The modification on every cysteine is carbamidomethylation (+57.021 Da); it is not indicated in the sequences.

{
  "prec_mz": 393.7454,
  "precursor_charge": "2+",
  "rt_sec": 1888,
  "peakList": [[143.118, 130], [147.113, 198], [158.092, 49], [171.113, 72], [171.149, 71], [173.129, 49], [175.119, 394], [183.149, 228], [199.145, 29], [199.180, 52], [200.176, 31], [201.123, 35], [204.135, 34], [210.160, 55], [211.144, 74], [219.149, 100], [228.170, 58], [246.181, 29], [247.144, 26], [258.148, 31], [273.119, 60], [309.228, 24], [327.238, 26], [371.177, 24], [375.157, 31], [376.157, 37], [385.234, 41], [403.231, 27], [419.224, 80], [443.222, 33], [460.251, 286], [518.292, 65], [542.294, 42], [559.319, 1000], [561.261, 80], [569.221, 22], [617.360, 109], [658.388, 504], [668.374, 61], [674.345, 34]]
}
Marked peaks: 175.119 (y1+ +R); 403.231 (y3+ +LD); 460.251 (y4+ +G); 559.319 (y5+ +V); 658.388 (y6+ +V); 228.170 (b2+ +KV); 327.238 (b3+ +V); 158.092 (y1-NH3+); 273.119 (y2-NH3+); 443.222 (y4-NH3+); 542.294 (y5-NH3+); 210.160 (b2-H2O+); 211.144 (b2-NH3+); 309.228 (b3-H2O+); 200.176 (a2+); 385.234 (prec-NH3++); 143.118 (internal GL-CO); 171.113 (internal GL); 171.149 (internal VV-CO); 199.145 (internal VV)
Match: KVVGLDR
Reliability: 99%
Close rivals: none in contention
PTMs: none; Theoretical neutral mass: 785.4759 Da; Cleavages seen: 5 of 6; Residues the ladder does not order: L5-D6

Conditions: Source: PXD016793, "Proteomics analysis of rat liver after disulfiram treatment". Taxon: Rattus norvegicus. Experimental condition: strain: Sprague-Dawley; material: liver; treatment: disulfiram; dose: 100 mg/kg body weight; medium: standard diet; time: 12 weeks. The digest was prepared with trypsin. Acquisition: HCD on Q Exactive.